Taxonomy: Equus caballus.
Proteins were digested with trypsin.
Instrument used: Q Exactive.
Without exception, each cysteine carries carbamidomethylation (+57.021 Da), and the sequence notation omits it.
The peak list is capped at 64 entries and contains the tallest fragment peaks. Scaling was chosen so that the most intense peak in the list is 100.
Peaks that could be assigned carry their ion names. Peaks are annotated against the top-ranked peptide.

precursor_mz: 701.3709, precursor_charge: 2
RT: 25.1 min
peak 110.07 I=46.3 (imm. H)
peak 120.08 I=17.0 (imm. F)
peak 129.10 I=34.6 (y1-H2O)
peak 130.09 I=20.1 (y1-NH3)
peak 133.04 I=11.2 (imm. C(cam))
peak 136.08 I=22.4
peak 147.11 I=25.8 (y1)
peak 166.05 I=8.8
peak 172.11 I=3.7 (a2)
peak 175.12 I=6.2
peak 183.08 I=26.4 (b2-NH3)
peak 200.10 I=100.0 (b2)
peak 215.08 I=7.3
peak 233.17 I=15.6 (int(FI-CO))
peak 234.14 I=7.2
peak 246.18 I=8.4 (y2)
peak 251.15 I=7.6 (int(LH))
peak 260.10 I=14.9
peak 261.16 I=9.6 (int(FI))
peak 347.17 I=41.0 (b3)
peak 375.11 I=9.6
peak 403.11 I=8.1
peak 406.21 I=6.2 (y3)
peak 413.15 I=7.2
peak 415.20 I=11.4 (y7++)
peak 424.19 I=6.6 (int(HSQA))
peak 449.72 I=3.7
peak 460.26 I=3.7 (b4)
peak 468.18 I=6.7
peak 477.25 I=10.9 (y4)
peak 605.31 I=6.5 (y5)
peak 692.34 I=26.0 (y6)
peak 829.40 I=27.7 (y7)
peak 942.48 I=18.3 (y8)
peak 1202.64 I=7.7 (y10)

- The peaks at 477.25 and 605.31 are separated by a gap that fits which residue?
  Gap 128.06: glutamine (Q), residue mass 128.06.

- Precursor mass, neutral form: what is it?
  1400.727 Da; that is (m/z − 1.00728) times 2.

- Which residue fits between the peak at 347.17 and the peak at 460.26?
  Difference 113.09, in line with leucine or isoleucine (L/I) (residue mass 113.08).

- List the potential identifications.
  AQFILHSQACVK (0.99)

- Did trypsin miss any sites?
  None.

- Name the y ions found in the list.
  y1, y2, y3, y4, y5, y6, y7, y8 and y10.

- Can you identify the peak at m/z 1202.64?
  The annotation at m/z 1202.64 is y10, which stands for the last 10 residues (FILHSQACVK), charge 1+.

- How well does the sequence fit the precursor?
  The theoretical m/z is 701.3690, which gives an error of +2.7 ppm.